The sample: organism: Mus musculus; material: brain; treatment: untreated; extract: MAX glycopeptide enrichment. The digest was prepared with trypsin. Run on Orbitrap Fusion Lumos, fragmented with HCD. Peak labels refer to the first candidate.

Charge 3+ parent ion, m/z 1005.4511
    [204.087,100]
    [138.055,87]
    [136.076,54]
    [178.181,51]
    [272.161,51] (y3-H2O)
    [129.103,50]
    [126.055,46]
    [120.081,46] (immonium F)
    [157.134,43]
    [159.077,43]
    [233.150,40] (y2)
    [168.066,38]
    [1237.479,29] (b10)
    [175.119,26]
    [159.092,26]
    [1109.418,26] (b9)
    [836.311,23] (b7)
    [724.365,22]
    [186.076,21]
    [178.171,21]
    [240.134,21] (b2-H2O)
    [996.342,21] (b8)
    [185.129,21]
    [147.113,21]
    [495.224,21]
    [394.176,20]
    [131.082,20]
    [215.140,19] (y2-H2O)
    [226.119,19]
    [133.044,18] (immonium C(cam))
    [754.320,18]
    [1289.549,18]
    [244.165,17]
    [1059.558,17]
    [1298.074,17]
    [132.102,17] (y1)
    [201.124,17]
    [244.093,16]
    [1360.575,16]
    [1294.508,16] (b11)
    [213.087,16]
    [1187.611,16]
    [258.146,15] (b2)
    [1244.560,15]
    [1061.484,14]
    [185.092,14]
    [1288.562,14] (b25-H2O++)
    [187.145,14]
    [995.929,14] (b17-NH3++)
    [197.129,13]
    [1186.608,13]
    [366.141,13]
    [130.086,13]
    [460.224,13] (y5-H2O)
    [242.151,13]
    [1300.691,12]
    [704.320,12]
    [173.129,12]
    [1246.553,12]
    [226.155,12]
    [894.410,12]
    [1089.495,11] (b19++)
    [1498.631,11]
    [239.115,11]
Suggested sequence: KESESC(+57.02)DC(+57.02)LQGFQLTHSLGGGTGSGMGTL
Probability correct: 0.90
Modified residues: carbamidomethylation on C6 and carbamidomethylation on C8
Molecular formula: C122H196N36O47S3
Calculated mass: 3013.3216 Da
Intensity explained: 26%
Cleavages seen: 9 of 28
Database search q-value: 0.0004
Cleavage: one end was not made by the enzyme